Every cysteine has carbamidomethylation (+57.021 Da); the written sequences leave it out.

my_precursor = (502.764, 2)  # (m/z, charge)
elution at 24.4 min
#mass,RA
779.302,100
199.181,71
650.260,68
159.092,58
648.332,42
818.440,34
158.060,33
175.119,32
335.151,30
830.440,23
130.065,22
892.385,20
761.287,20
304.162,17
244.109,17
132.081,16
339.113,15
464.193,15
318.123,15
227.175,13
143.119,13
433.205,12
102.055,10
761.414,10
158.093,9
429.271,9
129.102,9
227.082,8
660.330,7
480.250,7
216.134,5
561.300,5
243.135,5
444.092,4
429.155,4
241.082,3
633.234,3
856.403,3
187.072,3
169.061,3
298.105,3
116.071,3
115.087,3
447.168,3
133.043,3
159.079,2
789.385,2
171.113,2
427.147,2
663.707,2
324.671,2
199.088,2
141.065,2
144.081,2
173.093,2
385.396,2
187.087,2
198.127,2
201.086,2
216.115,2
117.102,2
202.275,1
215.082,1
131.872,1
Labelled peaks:
y1: 175.119
y2: 304.162
y3: 433.205
y4: 561.300
y5: 648.332
y5 2+: 324.671
y6: 761.414
y7: 818.440
b2: 244.109
y1-NH3: 158.093
a2: 216.115
immonium E: 102.055
immonium W: 159.092
Matches:
1. WGISKEER, probability 99%
Mods: none | Elemental formula: C44H69N13O14 | Source protein: Glutaconate CoA-transferase subunit A (HMPREF9195_01431, A0AA87NU66) | Observed mass: 1003.513 Da | Order not fixed by the main ion series: none
Another precursor seems to contribute: LLEGEECR/2 at m/z 503.24, with b2 227.175, y2 335.151, y3 464.193, y5 650.260, y6 779.302, y7 892.385

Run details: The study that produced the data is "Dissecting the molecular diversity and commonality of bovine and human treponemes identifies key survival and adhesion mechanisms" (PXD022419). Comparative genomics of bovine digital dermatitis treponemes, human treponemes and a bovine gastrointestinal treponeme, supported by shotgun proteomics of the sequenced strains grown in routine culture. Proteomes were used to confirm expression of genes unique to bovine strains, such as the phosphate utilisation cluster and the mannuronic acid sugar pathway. Conditions of this sample: material: cell pellet. Digestion of the proteins employed trypsin. Spectra were acquired on Q Exactive.